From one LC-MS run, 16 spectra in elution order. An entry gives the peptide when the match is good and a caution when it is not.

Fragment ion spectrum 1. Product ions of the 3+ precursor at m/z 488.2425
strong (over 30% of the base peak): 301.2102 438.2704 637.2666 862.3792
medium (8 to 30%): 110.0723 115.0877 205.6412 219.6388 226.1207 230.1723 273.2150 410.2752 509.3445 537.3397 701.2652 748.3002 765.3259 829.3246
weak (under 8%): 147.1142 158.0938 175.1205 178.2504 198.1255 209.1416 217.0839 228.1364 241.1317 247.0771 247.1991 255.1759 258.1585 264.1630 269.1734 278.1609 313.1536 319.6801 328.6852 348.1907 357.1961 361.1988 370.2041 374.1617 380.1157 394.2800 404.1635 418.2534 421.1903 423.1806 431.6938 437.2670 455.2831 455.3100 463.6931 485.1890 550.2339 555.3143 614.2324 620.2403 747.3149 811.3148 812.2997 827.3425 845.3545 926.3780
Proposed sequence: [+229.1629]-AHVPQSEM[+31.9898]M[+15.9949]R (good)
Modified residues: a TMT 6/10/11-plex tag on the N-terminus, dioxidation on M8 and oxidation on M9; Formula: C56[13C]4H100N17[15N]O20S2; Theoretical neutral mass: 1461.6907 Da; Bond coverage: 8 of 9; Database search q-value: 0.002; Organism: Desulfitobacterium hafniense
Peak identities:
* 110.0723 = imm H
* 158.0938 = y1-NH3
* 175.1205 = y1
* 198.1255 = int(PQ-CO)
* 217.0839 = int(SE)
* 219.6388 = b2++
* 226.1207 = int(PQ)
* 230.1723 = whole tag
* 258.1585 = y2-CH4SO
* 269.1734 = b3++
* 273.2150 = a1
* 301.2102 = b1
* 313.1536 = int(PQS)
* 380.1157 = int(SEM[+31.9898])
* 410.2752 = a2
* 421.1903 = y3-CH4SO
* 431.6938 = y7-CH4SO++
* 438.2704 = b2
* 463.6931 = y7++
* 485.1890 = y3
* 509.3445 = a3
* 537.3397 = b3
* 550.2339 = y4-CH4SO
* 614.2324 = y4
* 637.2666 = y5-CH4SO
* 701.2652 = y5
* 765.3259 = y6-CH4SO
* 811.3148 = y6-H2O
* 812.2997 = y6-NH3
* 829.3246 = y6
* 862.3792 = y7-CH4SO
* 926.3780 = y7

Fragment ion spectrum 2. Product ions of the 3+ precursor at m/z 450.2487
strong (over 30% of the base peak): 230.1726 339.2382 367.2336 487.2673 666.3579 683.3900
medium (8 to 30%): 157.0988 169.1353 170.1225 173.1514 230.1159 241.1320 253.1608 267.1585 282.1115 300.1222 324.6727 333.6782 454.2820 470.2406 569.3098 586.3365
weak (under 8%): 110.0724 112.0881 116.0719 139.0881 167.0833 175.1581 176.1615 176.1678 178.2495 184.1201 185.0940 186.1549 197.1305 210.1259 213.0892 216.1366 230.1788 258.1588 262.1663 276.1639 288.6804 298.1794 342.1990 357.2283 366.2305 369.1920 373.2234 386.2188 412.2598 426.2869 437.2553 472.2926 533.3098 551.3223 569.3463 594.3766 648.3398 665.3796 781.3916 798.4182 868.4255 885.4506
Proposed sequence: [+229.1629]-HPSDPVTRPN (firm)
Modified residues: a TMT 6/10/11-plex tag on the N-terminus; Formula: C55[13C]4H94N17[15N]O18; Theoretical neutral mass: 1347.7098 Da; Bond coverage: 8 of 9; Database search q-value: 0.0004; Organism: Desulfitobacterium hafniense; Peptide ends: one end was not made by the enzyme
Peak identities:
* 110.0724 = imm H
* 112.0881 = imm R-NH3
* 157.0988 = int(PS-CO)
* 167.0833 = int(PS-H2O)
* 169.1353 = int(PV-CO)
* 184.1201 = b1++
* 185.0940 = int(PS)
* 197.1305 = int(PV)
* 213.0892 = y2-NH3
* 230.1159 = y2
* 230.1726 = whole tag
* 258.1588 = int(TR)
* 267.1585 = b3-H2O++
* 276.1639 = b3++
* 282.1115 = int(PSD-H2O)
* 298.1794 = int(PVT)
* 300.1222 = int(PSD)
* 324.6727 = b4-H2O++
* 333.6782 = b4++
* 339.2382 = a1
* 342.1990 = y6++
* 357.2283 = int(VTR)
* 367.2336 = b1
* 369.1920 = y3-NH3
* 386.2188 = y3
* 454.2820 = int(PVTR)
* 470.2406 = y4-NH3
* 487.2673 = y4
* 533.3098 = b3-H2O
* 551.3223 = b3
* 569.3098 = y5-NH3
* 586.3365 = y5
* 648.3398 = b4-H2O
* 665.3796 = y6-H2O
* 666.3579 = y6-NH3
* 683.3900 = y6
* 781.3916 = y7-NH3
* 798.4182 = y7
* 868.4255 = y8-NH3
* 885.4506 = y8

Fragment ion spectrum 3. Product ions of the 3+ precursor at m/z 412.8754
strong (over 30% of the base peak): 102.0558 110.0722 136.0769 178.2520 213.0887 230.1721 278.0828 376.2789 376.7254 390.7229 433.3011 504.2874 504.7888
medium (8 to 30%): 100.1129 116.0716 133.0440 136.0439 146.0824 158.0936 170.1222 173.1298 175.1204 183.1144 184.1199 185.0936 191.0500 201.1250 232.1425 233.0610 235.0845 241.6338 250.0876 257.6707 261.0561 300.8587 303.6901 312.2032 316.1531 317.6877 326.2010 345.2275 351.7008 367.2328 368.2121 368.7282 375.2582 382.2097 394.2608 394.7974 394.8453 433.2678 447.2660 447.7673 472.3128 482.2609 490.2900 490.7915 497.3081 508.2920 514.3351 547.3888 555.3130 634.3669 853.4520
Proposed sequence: [+229.1629]-HDSC[+57.0215]YLGR (fair)
Peak identities:
* 110.0722 = imm H
* 133.0440 = imm C(cam)
* 136.0769 = imm Y
* 158.0936 = y1-NH3
* 175.1204 = y1
* 184.1199 = b1++
* 230.1721 = whole tag
* 232.1425 = y2
* 241.6338 = b2++
* 345.2275 = y3
* 367.2328 = b1
* 482.2609 = b2
* 508.2920 = y4

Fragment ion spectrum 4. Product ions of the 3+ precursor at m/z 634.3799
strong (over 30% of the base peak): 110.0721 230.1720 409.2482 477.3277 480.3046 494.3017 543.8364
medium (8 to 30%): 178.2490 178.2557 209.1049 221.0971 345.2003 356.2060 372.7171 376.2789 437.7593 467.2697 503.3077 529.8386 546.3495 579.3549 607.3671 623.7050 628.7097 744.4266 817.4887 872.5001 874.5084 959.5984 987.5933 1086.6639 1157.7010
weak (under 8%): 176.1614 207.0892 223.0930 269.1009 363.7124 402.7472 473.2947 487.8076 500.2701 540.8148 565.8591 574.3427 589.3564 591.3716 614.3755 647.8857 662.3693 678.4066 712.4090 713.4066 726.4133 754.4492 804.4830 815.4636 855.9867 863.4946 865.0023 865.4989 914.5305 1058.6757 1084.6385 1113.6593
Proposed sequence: [+229.1629]-DK[+229.1629]DGIVAH[+15.9949]NTK[+229.1629] (tentative)
Peak identities:
* 110.0721 = imm H
* 230.1720 = whole tag
* 345.2003 = b1
* 363.7124 = y4-H2O++
* 372.7171 = y4++
* 376.2789 = y1
* 409.2482 = b3++
* 437.7593 = b4++
* 473.2947 = int(K[+229.1629]D)
* 477.3277 = y2
* 494.3017 = b5++
* 543.8364 = b6++
* 574.3427 = y3-NH3
* 579.3549 = b7++
* 591.3716 = y3
* 628.7097 = parent-NH3+++
* 726.4133 = y4-H2O
* 744.4266 = y4
* 815.4636 = y5
* 817.4887 = b3
* 874.5084 = b4
* 914.5305 = y6
* 959.5984 = a5
* 987.5933 = b5
* 1058.6757 = a6
* 1084.6385 = y8
* 1086.6639 = b6
* 1157.7010 = b7

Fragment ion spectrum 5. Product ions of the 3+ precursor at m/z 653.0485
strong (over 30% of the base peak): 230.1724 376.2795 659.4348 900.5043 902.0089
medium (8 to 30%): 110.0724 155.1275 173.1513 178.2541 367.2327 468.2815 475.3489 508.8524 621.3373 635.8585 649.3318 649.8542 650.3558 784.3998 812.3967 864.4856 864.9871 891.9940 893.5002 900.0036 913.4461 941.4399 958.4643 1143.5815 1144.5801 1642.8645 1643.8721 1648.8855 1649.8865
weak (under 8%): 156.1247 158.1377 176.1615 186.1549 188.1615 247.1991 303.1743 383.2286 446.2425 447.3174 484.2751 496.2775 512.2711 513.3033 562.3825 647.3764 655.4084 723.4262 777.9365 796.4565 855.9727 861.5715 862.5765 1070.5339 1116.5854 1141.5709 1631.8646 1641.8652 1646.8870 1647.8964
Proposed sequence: [+229.1629]-H[+15.9949]EHYEK[+229.1629]PSVK[+229.1629] (tentative); [+229.1629]-HEH[+15.9949]YEK[+229.1629]PSVK[+229.1629] (speculative)
Same sequence; the site is what is uncertain.
Peak identities for the leading candidate:
* 110.0724 = imm H
* 230.1724 = whole tag
* 376.2795 = y1
* 383.2286 = b1
* 475.3489 = y2
* 484.2751 = a2
* 508.8524 = y5++
* 512.2711 = b2
* 562.3825 = y3
* 621.3373 = a3
* 647.3764 = parent-NH3+++
* 649.3318 = b3
* 649.8542 = b6++
* 650.3558 = b6++ M+1
* 659.4348 = y4
* 784.3998 = a4
* 812.3967 = b4
* 913.4461 = a5
* 941.4399 = b5

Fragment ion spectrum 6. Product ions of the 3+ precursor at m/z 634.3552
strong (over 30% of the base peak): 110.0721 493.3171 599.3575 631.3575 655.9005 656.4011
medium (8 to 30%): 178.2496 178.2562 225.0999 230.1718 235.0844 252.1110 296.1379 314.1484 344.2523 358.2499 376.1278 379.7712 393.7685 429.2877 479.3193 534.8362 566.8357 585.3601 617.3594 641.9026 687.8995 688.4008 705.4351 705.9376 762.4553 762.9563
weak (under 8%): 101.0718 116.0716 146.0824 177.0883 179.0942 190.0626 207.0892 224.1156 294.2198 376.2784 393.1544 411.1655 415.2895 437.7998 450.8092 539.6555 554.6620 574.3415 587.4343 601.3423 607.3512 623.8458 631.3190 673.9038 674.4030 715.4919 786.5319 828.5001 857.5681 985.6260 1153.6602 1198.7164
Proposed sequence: [+229.1629]-K[+229.1629]QAAQM[+15.9949]ELVNHSA (firm)
Modified residues: a TMT 6/10/11-plex tag on the N-terminus, a TMT 6/10/11-plex tag on K1 and oxidation on M6; Formula: C75[13C]8H139N21[15N]2O25S; Theoretical neutral mass: 1900.0242 Da; Bond coverage: 10 of 12; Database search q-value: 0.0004; Organism: Desulfitobacterium hafniense; Peptide ends: one end was not made by the enzyme
Peak identities:
* 101.0718 = imm Q
* 110.0721 = imm H
* 177.0883 = y2
* 230.1718 = whole tag
* 294.2198 = b1++
* 296.1379 = y3-H2O
* 314.1484 = y3
* 358.2499 = b2++
* 393.7685 = b3++
* 411.1655 = y4-NH3
* 429.2877 = b4++
* 493.3171 = b5++
* 566.8357 = b6++
* 587.4343 = b1
* 631.3575 = b7++
* 687.8995 = b8++
* 688.4008 = b8++ M+1
* 715.4919 = b2
* 786.5319 = b3
* 857.5681 = b4
* 985.6260 = b5

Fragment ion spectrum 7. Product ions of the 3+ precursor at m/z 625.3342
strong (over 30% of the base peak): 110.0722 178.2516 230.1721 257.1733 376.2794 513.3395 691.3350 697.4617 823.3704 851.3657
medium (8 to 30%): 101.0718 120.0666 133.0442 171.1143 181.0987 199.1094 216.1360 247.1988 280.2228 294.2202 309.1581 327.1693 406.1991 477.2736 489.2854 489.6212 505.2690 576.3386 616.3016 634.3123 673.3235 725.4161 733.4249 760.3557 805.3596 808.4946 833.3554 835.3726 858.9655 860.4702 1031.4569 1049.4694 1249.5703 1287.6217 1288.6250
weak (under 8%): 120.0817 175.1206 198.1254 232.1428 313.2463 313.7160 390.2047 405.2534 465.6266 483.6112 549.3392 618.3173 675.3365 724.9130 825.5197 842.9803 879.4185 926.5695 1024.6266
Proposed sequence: unidentified

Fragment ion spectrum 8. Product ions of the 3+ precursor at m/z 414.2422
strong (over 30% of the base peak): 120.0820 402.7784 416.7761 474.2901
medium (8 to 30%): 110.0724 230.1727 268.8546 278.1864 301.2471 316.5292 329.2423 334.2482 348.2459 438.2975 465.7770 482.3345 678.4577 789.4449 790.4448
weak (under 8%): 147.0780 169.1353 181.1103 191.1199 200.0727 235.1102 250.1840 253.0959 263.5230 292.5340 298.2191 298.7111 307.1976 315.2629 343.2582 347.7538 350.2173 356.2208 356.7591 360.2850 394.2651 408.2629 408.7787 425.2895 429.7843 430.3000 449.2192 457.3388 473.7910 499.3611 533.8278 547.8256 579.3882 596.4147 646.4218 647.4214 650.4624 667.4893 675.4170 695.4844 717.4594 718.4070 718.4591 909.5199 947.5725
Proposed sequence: [+229.1629]-LRPVHDFAG (firm)
Modified residues: a TMT 6/10/11-plex tag on the N-terminus; Formula: C54[13C]4H90N15[15N]O14; Theoretical neutral mass: 1239.6927 Da; Bond coverage: 7 of 8; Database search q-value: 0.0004; Organism: Desulfitobacterium hafniense; Peptide ends: one end was not made by the enzyme
Peak identities:
* 110.0724 = imm H
* 120.0820 = imm F
* 147.0780 = y2
* 230.1727 = whole tag
* 250.1840 = b2++
* 253.0959 = int(HD)
* 298.7111 = b3++
* 315.2629 = a1
* 343.2582 = b1
* 348.2459 = b4++
* 408.2629 = b5-NH3++
* 416.7761 = b5++
* 449.2192 = int(PVHD)
* 465.7770 = b6-NH3++
* 474.2901 = b6++
* 482.3345 = b2-NH3
* 499.3611 = b2
* 547.8256 = b7++
* 579.3882 = b3-NH3
* 596.4147 = b3
* 667.4893 = a4
* 678.4577 = b4-NH3
* 695.4844 = b4
* 947.5725 = b6

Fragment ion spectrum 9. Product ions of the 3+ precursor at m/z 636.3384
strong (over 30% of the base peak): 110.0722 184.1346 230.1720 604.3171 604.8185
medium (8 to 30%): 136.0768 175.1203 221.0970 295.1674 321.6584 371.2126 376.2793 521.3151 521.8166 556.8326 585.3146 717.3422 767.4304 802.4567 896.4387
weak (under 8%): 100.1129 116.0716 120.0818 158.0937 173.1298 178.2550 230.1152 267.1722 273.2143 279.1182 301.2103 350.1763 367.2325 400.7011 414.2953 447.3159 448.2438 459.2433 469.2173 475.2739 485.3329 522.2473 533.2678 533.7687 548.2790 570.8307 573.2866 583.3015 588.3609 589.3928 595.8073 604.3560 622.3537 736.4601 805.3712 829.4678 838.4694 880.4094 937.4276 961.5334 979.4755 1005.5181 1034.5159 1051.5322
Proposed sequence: [+229.1629]-W[+31.9898]HNTNEQFNVK[+229.1629] (fair)
Peak identities:
* 110.0722 = imm H
* 120.0818 = imm F
* 230.1720 = whole tag
* 350.1763 = b3++
* 376.2793 = y1
* 400.7011 = b4++
* 448.2438 = b1
* 522.2473 = b6++
* 589.3928 = y3
* 736.4601 = y4
* 896.4387 = b5-H2O

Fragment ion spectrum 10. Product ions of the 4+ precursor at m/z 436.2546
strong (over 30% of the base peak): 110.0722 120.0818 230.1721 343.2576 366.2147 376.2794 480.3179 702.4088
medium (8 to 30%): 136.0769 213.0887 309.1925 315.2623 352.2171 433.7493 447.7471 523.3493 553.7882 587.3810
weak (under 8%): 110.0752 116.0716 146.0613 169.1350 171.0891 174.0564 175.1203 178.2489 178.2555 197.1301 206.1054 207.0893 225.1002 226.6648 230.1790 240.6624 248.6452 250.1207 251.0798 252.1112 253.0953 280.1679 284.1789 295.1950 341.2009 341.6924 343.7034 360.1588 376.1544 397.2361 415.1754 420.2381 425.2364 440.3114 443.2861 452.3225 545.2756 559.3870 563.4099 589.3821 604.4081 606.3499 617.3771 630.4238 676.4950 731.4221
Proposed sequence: [+229.1629]-IHHNYPDLFK[+229.1629] (firm)
Modified residues: a TMT 6/10/11-plex tag on the N-terminus and a TMT 6/10/11-plex tag on K10; Formula: C77[13C]8H126N18[15N]2O19; Theoretical neutral mass: 1740.9717 Da; Bond coverage: 8 of 9; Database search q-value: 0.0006; Organism: Desulfitobacterium hafniense; Peptide ends: one end was not made by the enzyme
Peak identities:
* 110.0722 = imm H
* 120.0818 = imm F
* 136.0769 = imm Y
* 213.0887 = int(PD)
* 230.1721 = whole tag
* 240.6624 = b2++
* 252.1112 = int(HN)
* 309.1925 = b3++
* 315.2623 = a1
* 343.2576 = b1
* 366.2147 = b4++
* 376.1544 = int(YPD)
* 376.2794 = y1
* 415.1754 = int(HNY)
* 447.7471 = b5++
* 452.3225 = a2
* 480.3179 = b2
* 523.3493 = y2
* 545.2756 = b7-NH3++
* 553.7882 = b7++
* 589.3821 = a3
* 617.3771 = b3
* 731.4221 = b4

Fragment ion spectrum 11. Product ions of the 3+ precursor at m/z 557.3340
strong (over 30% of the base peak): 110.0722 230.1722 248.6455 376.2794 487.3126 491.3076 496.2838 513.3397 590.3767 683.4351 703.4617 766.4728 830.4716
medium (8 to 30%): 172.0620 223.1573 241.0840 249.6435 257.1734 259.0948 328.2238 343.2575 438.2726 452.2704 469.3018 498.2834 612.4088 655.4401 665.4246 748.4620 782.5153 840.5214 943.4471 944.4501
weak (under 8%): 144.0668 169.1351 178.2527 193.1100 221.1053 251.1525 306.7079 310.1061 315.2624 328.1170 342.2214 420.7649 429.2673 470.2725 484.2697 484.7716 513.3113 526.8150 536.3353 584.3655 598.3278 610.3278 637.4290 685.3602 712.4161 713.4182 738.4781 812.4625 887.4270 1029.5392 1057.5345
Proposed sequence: not identified

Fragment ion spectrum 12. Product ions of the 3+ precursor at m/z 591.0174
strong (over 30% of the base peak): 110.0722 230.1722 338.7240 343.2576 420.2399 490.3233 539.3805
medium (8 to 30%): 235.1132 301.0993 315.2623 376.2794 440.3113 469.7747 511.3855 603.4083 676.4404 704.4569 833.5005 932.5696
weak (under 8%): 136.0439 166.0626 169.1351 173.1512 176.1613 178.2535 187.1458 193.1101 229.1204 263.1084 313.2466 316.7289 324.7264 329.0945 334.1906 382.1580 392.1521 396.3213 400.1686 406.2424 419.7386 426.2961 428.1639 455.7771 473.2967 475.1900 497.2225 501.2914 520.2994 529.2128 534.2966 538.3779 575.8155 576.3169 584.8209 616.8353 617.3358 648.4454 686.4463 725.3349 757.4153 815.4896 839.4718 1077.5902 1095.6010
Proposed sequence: [+229.1629]-IPVHM[+31.9898]VETINK[+229.1629] (good)
Modified residues: a TMT 6/10/11-plex tag on the N-terminus, dioxidation on M5 and a TMT 6/10/11-plex tag on K11; Formula: C73[13C]8H137N17[15N]2O22S; Theoretical neutral mass: 1770.0115 Da; Bond coverage: 10 of 10; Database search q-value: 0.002; Organism: Desulfitobacterium hafniense
Peak identities:
* 110.0722 = imm H
* 229.1204 = int(VE)
* 230.1722 = whole tag
* 235.1132 = int(M[+31.9898]V-CO)
* 263.1084 = int(M[+31.9898]V)
* 301.0993 = int(HM[+31.9898])
* 315.2623 = a1
* 334.1906 = int(PVH)
* 338.7240 = b4++
* 343.2576 = b1
* 376.2794 = y1
* 392.1521 = int(M[+31.9898]VE)
* 400.1686 = int(VHM[+31.9898])
* 420.2399 = b5++
* 440.3113 = b2
* 469.7747 = b6++
* 473.2967 = y2-NH3
* 490.3233 = y2
* 497.2225 = int(PVHM[+31.9898])
* 511.3855 = a3
* 529.2128 = int(HM[+31.9898]VE)
* 534.2966 = b7++
* 539.3805 = b3
* 575.8155 = b8-H2O++
* 576.3169 = b8-H2O++ M+1
* 584.8209 = b8++
* 603.4083 = y3
* 616.8353 = y8++
* 617.3358 = y8++ M+1
* 648.4454 = a4
* 676.4404 = b4
* 686.4463 = y4-H2O
* 704.4569 = y4
* 725.3349 = int(PVHM[+31.9898]VE)
* 815.4896 = y5-H2O
* 833.5005 = y5
* 839.4718 = b5
* 932.5696 = y6
* 1077.5902 = y7-H2O
* 1095.6010 = y7

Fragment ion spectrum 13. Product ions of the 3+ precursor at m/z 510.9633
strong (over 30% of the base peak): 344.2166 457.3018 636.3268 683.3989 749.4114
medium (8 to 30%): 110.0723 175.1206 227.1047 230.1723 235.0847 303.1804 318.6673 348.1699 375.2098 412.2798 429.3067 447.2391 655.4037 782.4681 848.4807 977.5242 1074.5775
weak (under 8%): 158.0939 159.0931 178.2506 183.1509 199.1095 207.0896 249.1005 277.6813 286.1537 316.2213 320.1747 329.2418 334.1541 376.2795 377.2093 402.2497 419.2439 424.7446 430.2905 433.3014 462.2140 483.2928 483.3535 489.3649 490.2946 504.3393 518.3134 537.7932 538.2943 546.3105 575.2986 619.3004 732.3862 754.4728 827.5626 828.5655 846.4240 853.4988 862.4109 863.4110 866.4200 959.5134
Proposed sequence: [+229.1629]-NLPEVLN[-17.0265]HVQR (fair)
Peak identities:
* 110.0723 = imm H
* 158.0939 = y1-NH3
* 175.1206 = y1
* 199.1095 = int(PE-CO)
* 207.0896 = int(N[-17.0265]H-CO)
* 227.1047 = int(PE)
* 230.1723 = whole tag
* 235.0847 = int(N[-17.0265]H)
* 286.1537 = y2-NH3
* 303.1804 = y2
* 316.2213 = a1
* 318.6673 = y5++
* 334.1541 = int(N[-17.0265]HV)
* 344.2166 = b1
* 348.1699 = int(LN[-17.0265]H)
* 375.2098 = y6++
* 402.2497 = y3
* 424.7446 = y7++
* 429.3067 = a2
* 447.2391 = int(VLN[-17.0265]H)
* 457.3018 = b2
* 462.2140 = int(N[-17.0265]HVQ)
* 537.7932 = y9++
* 538.2943 = y9++ M+1
* 619.3004 = y5-NH3
* 636.3268 = y5
* 655.4037 = a4
* 683.3989 = b4
* 732.3862 = y6-NH3
* 749.4114 = y6
* 754.4728 = a5
* 782.4681 = b5
* 848.4807 = y7
* 959.5134 = y8-H2O
* 977.5242 = y8
* 1074.5775 = y9

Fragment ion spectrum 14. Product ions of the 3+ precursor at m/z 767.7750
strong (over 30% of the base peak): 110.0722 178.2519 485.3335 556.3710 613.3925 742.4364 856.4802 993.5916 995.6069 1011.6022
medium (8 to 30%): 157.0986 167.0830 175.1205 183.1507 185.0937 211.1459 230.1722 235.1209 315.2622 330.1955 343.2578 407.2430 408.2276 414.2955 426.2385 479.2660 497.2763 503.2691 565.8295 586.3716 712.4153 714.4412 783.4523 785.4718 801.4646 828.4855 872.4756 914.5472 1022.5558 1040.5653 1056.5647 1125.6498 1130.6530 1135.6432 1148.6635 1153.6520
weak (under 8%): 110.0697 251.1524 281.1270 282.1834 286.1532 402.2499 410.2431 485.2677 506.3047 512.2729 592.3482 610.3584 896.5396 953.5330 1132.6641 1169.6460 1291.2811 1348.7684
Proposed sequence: unassigned

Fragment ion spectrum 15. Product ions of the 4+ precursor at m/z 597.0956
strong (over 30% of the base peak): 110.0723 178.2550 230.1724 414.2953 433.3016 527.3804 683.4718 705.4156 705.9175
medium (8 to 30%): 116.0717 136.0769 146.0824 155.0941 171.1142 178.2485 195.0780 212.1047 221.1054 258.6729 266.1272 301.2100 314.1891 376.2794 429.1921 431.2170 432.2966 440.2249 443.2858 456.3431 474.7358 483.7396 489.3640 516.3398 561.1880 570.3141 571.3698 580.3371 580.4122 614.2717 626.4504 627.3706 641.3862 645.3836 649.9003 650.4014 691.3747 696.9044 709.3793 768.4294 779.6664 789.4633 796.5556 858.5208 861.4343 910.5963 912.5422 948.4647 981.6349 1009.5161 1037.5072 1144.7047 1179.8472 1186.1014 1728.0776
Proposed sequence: [+229.1629]-ALLVGINAYHQPAVEM[+15.9949]GK[+229.1629] (firm)
Modified residues: a TMT 6/10/11-plex tag on the N-terminus, oxidation on M16 and a TMT 6/10/11-plex tag on K18; Formula: C102[13C]8H179N25[15N]2O29S; Theoretical neutral mass: 2384.3292 Da; Bond coverage: 16 of 17; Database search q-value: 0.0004; Organism: Desulfitobacterium hafniense; Peptide ends: one end was not made by the enzyme
Peak identities:
* 110.0723 = imm H
* 136.0769 = imm Y
* 171.1142 = int(GI)
* 230.1724 = whole tag
* 266.1272 = int(HQ)
* 301.2100 = b1
* 376.2794 = y1
* 414.2953 = b2
* 429.1921 = int(YHQ)
* 433.3016 = y2
* 516.3398 = y3-CH4SO
* 527.3804 = b3
* 580.3371 = y3
* 626.4504 = b4
* 641.3862 = b10++
* 645.3836 = y4-CH4SO
* 683.4718 = b5
* 691.3747 = y4-H2O
* 696.9044 = b11-NH3++
* 705.4156 = b11++
* 705.9175 = b11++ M+1
* 709.3793 = y4
* 789.4633 = b13++
* 796.5556 = b6
* 910.5963 = b7
* 912.5422 = y7-CH4SO
* 981.6349 = b8
* 1144.7047 = b9

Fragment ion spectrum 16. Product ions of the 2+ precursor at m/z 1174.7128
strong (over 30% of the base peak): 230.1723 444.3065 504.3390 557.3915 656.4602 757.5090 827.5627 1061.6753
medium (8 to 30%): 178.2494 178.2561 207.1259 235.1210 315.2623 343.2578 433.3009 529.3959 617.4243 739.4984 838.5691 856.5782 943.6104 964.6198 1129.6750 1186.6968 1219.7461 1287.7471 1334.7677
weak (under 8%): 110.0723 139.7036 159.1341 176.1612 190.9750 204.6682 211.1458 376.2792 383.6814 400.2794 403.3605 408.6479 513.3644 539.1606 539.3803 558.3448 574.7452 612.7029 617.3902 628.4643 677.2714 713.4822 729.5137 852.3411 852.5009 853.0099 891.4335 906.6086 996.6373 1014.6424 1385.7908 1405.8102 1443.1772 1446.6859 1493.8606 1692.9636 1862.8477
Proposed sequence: [+229.1629]-ITLVTVSADGTPHPIIAGK[+229.1629] (firm)
Modified residues: a TMT 6/10/11-plex tag on the N-terminus and a TMT 6/10/11-plex tag on K19; Formula: C101[13C]8H184N24[15N]2O30; Theoretical neutral mass: 2347.3881 Da; Bond coverage: 17 of 18; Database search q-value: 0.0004; Organism: Desulfitobacterium hafniense; Peptide ends: one end was not made by the enzyme
Peak identities:
* 110.0723 = imm H
* 207.1259 = int(PH-CO)
* 211.1458 = int(PI)
* 230.1723 = whole tag
* 235.1210 = int(PH)
* 315.2623 = a1
* 343.2578 = b1
* 376.2792 = y1
* 433.3009 = y2
* 444.3065 = b2
* 504.3390 = y3
* 529.3959 = a3
* 539.3803 = b3-H2O
* 557.3915 = b3
* 558.3448 = int(PHPII)
* 617.4243 = y4
* 628.4643 = a4
* 656.4602 = b4
* 713.4822 = y5-NH3
* 729.5137 = a5
* 739.4984 = b5-H2O
* 757.5090 = b5
* 827.5627 = y6
* 838.5691 = b6-H2O
* 856.5782 = b6
* 943.6104 = b7
* 964.6198 = y7
* 996.6373 = b8-H2O
* 1014.6424 = b8
* 1061.6753 = y8
* 1129.6750 = b9
* 1186.6968 = b10
* 1219.7461 = y10
* 1287.7471 = b11
* 1334.7677 = y11
* 1405.8102 = y12
* 1692.9636 = y15

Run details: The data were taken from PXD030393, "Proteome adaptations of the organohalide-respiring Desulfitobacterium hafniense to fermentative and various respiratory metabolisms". Sample species: Desulfitobacterium hafniense DCB-2. Proteolysis: trypsin. Acquired on Orbitrap Fusion Lumos with HCD.